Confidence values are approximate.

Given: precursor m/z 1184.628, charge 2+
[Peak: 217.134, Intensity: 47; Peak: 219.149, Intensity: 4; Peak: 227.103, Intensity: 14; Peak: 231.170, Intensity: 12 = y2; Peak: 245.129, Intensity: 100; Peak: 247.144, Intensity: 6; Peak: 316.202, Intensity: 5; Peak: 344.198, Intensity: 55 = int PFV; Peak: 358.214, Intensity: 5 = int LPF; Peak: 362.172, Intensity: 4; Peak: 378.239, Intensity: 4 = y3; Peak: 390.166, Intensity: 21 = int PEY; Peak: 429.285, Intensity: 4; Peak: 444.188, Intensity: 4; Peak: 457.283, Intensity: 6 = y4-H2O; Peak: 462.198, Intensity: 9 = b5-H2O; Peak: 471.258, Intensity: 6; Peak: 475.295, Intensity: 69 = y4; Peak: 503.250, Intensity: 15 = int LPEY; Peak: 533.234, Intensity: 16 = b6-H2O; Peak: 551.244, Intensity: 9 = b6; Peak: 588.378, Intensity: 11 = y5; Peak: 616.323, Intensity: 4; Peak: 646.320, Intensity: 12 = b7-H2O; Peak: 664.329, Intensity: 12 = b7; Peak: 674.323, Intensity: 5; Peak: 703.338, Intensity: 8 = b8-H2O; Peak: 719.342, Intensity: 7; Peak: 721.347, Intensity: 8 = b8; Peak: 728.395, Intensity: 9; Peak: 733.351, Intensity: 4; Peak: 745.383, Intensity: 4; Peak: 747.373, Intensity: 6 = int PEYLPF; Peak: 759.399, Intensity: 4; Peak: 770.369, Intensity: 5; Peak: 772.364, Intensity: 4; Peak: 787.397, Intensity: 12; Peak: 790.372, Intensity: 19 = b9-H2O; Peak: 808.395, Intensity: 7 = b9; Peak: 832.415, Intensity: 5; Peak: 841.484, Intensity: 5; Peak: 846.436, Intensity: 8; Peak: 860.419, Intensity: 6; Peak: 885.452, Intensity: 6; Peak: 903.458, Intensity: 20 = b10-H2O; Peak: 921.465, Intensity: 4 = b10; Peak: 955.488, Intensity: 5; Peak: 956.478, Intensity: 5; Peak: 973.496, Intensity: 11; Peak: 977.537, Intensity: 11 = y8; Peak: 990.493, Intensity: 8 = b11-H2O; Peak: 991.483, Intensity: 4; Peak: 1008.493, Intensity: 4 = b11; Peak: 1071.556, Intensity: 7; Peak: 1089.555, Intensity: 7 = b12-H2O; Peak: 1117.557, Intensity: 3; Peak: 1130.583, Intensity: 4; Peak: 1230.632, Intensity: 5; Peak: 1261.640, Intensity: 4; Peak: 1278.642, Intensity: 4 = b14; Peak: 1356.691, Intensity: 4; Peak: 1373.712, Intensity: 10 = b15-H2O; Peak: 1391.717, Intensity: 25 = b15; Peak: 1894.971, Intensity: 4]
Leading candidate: SAASYALGSISVGNLPEYLPFVL (confidence 99%)
Chemical formula: C111H170N24O33 | Intensity explained: 54% | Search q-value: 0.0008 | Protein match: Cullin-associated NEDD8-dissociated protein 1 (CAND1, Q86VP6) | Location: 874-896 | Species: Homo sapiens | Peptide ends: one end was not made by the enzyme | Residues the ladder does not order: S1-A6, V12-N14, P16-Y18, V22-L23

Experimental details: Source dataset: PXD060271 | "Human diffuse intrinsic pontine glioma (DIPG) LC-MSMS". The sample was sourced from Homo sapiens. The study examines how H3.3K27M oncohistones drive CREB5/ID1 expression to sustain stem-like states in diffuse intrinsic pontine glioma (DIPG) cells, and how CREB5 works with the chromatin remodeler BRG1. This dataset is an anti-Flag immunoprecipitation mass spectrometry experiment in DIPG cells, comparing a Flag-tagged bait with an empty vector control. Whole cell lysates pulled down with anti-Flag affinity gel; eluates run on SDS-PAGE, Coomassie-stained, all bands excised and in-gel digested; LC-MS/MS on Q Exactive HF; proteins searched against human UniProt at 1% FDR. Digestion of the proteins employed trypsin. The peptide ions were fragmented by HCD; the mass spectrometer was Q Exactive HF.